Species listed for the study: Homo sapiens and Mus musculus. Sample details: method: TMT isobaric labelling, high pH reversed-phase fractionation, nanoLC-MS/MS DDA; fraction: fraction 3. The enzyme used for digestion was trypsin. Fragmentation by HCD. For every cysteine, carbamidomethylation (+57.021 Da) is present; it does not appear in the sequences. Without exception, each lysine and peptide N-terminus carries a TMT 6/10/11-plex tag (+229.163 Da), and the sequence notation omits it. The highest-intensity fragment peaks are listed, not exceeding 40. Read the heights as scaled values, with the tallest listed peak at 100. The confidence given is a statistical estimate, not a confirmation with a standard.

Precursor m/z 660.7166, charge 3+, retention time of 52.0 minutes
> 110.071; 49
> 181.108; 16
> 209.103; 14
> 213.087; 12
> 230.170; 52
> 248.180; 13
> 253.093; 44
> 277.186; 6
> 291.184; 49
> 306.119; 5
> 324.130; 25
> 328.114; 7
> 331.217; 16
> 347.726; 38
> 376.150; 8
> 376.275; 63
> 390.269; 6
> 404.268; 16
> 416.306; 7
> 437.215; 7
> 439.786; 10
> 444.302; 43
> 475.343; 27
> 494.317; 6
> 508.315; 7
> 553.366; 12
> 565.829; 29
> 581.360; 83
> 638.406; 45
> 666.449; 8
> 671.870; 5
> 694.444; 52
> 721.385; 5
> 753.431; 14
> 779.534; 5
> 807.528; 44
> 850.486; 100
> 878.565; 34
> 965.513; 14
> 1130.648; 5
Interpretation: TIHLLAHDPDYVK, near certain
Mods: only the fixed ones | Error: +1.7 ppm | Share of listed intensity explained: 96% | Precursor neutral mass: 1979.128 Da | Peptide ends: one end was not made by the enzyme
Ion assignments:
> 110.071; 49 immonium H
> 181.108; 16 AH-CO internal
> 209.103; 14 AH internal
> 213.087; 12 DP internal
> 230.170; 52 whole tag
> 248.180; 13 ?
> 253.093; 44 HD internal
> 277.186; 6 ?
> 291.184; 49 b3²⁺
> 306.119; 5 ?
> 324.130; 25 AHD internal
> 328.114; 7 DPD internal
> 331.217; 16 b1
> 347.726; 38 b4²⁺
> 376.150; 8 PDY internal
> 376.275; 63 y1
> 390.269; 6 ?
> 404.268; 16 b5²⁺
> 416.306; 7 a2
> 437.215; 7 LAHD internal
> 439.786; 10 b6²⁺
> 444.302; 43 b2
> 475.343; 27 y2
> 494.317; 6 ?
> 508.315; 7 b7²⁺
> 553.366; 12 a3
> 565.829; 29 b8²⁺
> 581.360; 83 b3
> 638.406; 45 y3
> 666.449; 8 a4
> 671.870; 5 b10²⁺
> 694.444; 52 b4
> 721.385; 5 ?
> 753.431; 14 y4
> 779.534; 5 a5
> 807.528; 44 b5
> 850.486; 100 y5
> 878.565; 34 b6
> 965.513; 14 y6
> 1130.648; 5 b8